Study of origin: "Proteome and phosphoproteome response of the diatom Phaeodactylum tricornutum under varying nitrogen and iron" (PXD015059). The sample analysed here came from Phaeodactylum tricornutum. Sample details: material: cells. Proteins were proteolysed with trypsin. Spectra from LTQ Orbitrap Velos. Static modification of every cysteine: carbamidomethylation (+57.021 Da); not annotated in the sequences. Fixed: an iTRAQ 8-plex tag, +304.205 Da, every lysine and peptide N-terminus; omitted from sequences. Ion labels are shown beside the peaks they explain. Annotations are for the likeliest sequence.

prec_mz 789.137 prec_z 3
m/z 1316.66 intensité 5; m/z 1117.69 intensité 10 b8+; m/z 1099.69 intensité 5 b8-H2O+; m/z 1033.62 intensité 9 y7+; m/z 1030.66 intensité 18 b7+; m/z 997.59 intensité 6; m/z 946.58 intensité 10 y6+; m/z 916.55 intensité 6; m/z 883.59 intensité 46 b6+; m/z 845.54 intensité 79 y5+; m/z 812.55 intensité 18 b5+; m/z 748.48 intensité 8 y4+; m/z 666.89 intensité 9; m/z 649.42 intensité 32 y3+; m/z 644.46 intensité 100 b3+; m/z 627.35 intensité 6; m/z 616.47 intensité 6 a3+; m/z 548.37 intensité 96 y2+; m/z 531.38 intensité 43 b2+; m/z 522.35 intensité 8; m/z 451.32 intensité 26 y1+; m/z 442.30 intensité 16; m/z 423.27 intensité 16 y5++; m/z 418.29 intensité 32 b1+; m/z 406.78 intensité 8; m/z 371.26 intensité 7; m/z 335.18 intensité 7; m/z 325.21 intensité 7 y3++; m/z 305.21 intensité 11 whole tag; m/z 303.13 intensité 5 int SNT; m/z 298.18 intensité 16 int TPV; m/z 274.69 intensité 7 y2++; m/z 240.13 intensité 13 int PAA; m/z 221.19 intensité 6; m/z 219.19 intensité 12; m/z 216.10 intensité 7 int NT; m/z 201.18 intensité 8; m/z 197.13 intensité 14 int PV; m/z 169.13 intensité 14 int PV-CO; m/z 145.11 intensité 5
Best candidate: IIIPAAFSNTSTPVTPK
Conf.: almost certain, 99%
Mods: only the fixed ones
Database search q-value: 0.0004
Protein: Uncharacterized protein (PHATRDRAFT_42911, B7FQ00)
Location: 280-296
Organism: Phaeodactylum tricornutum
Order not shown by the fragments: P4-A5, N9-T10